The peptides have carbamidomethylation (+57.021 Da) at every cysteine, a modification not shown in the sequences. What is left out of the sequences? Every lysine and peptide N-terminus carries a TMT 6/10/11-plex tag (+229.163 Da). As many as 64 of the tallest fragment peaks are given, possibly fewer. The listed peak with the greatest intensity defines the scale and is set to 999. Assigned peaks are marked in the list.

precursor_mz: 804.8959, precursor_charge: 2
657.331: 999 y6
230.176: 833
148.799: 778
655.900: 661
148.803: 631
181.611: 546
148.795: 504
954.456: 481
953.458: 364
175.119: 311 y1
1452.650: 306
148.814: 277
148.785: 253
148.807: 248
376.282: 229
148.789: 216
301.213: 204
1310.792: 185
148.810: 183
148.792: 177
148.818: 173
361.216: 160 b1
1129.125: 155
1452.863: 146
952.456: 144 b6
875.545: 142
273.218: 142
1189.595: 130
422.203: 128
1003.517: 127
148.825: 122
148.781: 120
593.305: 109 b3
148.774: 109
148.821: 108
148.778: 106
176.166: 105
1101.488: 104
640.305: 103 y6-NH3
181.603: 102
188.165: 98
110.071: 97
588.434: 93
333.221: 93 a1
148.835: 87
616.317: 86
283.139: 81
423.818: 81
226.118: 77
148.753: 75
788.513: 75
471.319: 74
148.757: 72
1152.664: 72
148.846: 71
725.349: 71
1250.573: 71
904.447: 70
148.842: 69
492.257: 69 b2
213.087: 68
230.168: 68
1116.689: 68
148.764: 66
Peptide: MMTMLDPANAER
Confidence in the match: high, 90%
Not ruled out: nothing close
Mods: only the fixed ones | Monoisotopic mass: 1607.7673 Da | Precursor error: +6.2 ppm | Share of listed intensity explained: 16% | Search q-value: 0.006 | Protein match: UPF0304 protein YfbU (yfbU, Q8XCV1) | Location: 17-28 | Organism: Escherichia coli | Residues whose order the peaks leave open: M4-D6, P7-E11

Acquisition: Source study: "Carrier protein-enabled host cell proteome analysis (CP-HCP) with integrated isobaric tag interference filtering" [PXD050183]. This sample is of Escherichia coli origin. Sample conditions: strain: DH5-alpha; material: cell lysate digest; medium: LB broth. Enzymatic digestion was performed using trypsin. Spectra were acquired by HCD fragmentation; the instrument was Orbitrap Fusion.